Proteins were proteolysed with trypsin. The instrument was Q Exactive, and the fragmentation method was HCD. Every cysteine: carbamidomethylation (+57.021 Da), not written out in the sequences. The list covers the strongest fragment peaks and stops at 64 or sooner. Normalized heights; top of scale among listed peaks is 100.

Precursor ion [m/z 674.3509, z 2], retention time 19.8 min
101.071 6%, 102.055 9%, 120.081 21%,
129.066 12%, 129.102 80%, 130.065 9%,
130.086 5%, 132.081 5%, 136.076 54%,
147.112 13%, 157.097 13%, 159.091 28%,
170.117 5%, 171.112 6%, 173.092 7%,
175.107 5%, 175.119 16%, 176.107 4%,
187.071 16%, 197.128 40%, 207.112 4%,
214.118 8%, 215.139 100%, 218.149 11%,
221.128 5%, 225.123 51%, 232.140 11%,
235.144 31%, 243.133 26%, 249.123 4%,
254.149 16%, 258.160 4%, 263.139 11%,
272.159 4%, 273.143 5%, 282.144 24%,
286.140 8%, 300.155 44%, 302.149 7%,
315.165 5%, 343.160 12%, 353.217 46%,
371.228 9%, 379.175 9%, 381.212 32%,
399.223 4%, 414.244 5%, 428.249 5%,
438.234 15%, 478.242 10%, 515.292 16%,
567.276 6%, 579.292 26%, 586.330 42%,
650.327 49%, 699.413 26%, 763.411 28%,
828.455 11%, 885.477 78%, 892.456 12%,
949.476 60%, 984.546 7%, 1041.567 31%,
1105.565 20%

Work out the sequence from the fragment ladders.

Neutral precursor mass: 1346.687 Da, from m/z 674.3509 at charge 2+.

y series (read from the C-terminus; start 19.018, water plus a proton):
y1 175.119: +156.101 = R
y2 232.140: +57.021 = G
y3 379.175: +147.035 = M(+15.99)
y4 478.242: +99.067 = V
y5 579.292: +101.050 = T
y6 650.327: +71.035 = A
y7 763.411: +113.084 = L/I
y8 892.456: +129.045 = E
y9 949.476: +57.020 = G
y(n) 1105.565: +156.089 = perhaps R, or G + V (order unknown)
Spacing between the final y ion and MH+: 242.13 = perhaps E + L/I, or K + N (order unknown)

From a start of one proton (1.007), the b ions read from the N-terminal end:
b2 243.133: +242.126 = perhaps E + L/I, or K + N (order unknown)
b3 300.155: +57.022 = G
b4 399.223: +99.068 = V

Combined: <gap 242.126>GVGELATVM(+15.99)GR. These steps give only the mass of each gap. Leu and Ile weigh the same, so both are written L.

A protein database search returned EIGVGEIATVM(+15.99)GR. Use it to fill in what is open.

EI weighs 242.127, for the gap of 242.126.
Calculated mass 1346.686 Da; observed 1346.687 Da.

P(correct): 99%
Peak assignments: 102.06 is a1, 129.10 is int. GV-CO, 157.10 is int. GV, 171.11 is int. IG, 173.09 is int. AT, 175.12 is y1, 187.07 is int. GE, 214.12 is int. GVG, 215.14 is a2, 225.12 is b2-H2O, 232.14 is y2, 243.13 is b2, 272.16 is a3, 282.14 is b3-H2O, 286.14 is int. VGE, 300.16 is b3, 343.16 is int. GVGE, 371.23 is a4, 379.18 is y3, 381.21 is b4-H2O, 399.22 is b4, 414.24 is y4-CH4SO, 438.23 is b5-H2O, 478.24 is y4, 515.29 is y5-CH4SO, 567.28 is b6-H2O, 579.29 is y5, 586.33 is y6-CH4SO, 650.33 is y6, 699.41 is y7-CH4SO, 763.41 is y7, 828.46 is y8-CH4SO, 885.48 is y9-CH4SO, 892.46 is y8, 949.48 is y9, 984.55 is y10-CH4SO, 1041.57 is y11-CH4SO, 1105.57 is y11